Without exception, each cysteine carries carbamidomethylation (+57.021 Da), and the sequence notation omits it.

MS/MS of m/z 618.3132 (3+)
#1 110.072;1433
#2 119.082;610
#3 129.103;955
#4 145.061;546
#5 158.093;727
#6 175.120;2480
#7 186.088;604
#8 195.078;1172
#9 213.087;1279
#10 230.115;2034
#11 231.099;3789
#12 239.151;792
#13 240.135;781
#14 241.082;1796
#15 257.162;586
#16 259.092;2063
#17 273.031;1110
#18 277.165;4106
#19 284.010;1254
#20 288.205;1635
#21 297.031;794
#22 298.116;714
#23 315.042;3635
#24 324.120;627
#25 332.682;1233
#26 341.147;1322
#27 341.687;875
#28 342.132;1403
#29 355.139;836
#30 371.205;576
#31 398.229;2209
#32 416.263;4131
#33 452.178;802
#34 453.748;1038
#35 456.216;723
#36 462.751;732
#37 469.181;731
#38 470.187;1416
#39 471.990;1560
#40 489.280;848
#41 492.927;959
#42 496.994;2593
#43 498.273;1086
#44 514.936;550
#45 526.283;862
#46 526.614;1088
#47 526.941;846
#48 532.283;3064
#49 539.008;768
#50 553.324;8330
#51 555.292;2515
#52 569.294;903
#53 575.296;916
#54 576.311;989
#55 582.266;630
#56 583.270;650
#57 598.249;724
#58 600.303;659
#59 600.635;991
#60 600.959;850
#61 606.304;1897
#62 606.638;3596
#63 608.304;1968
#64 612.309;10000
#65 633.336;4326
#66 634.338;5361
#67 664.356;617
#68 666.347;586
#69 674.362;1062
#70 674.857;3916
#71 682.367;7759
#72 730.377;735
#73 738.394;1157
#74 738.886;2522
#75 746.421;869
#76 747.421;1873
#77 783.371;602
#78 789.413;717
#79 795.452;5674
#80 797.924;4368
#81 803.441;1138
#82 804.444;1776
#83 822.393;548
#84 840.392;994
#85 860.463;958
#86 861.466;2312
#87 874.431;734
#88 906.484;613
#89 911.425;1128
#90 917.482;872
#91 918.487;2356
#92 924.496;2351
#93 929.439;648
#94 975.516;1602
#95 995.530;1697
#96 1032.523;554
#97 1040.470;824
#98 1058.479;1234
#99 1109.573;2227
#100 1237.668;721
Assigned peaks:
y1	175.12
y2	288.21
y3	416.26
y4	553.32
y4^2	277.17
y5	682.37
y5^2	341.69
y6	795.45
y6^2	398.23
y7	924.50
y7^2	462.75
y8	995.53
y8^2	498.27
y9	1109.57
y9^2	555.29
y10^2	633.34
y14^3	575.30
b8	929.44
b9	1058.48
b13^2	783.37
y1-NH3	158.09
y5-H2O	664.36
y5-H2O^2	332.68
y7-H2O	906.48
y7-H2O^2	453.75
y11-H2O^2	674.86
b7-H2O	840.39
b8-H2O	911.43
b8-H2O^2	456.22
b9-H2O	1040.47
prec-H2O^3	612.31
int. NA	186.09
int. ET-H2O	213.09
int. ET	231.10
immonium H	110.07
Match: Q[Deamidated]DLETRNAELEHQLR (0.98)
Theoretical neutral mass: 1851.9075 Da
Error: +5.5 ppm
Share of listed intensity explained: 49%
Backbone bonds with an ion: 11 of 14
Source protein: Homer protein homolog 3 (HOMER3, Q9NSC5)
Protein's organism: Homo sapiens
Measured neutral mass: 1851.918 Da
Residues whose order the peaks leave open: D2-T5

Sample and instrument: The analysed material came from Homo sapiens. The peptide ions were fragmented by HCD.